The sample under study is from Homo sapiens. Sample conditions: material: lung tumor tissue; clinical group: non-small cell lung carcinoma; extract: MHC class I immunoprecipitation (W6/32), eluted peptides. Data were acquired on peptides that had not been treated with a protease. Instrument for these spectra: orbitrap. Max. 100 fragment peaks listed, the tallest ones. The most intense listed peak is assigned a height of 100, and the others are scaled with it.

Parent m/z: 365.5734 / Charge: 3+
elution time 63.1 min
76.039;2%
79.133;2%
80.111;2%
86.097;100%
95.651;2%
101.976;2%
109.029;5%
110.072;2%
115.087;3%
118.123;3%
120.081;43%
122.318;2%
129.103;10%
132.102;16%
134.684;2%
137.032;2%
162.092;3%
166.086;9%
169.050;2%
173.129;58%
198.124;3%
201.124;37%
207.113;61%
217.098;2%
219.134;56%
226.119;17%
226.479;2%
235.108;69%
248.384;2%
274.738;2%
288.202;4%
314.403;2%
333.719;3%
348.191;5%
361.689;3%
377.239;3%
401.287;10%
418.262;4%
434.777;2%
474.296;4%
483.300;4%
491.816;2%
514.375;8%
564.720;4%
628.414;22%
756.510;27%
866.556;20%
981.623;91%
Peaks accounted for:
* 86.097 = immonium L/I
* 132.102 = y1
* 288.202 = y2
* 401.287 = y3
* 514.375 = y4
* 628.414 = y5
* 756.510 = y6
* 981.623 = y8
Match: LPQKNIIRL
Certainty: fairly confident
Other candidates: LPQKNLLRL - doubtful
Formula: C50H91N15O12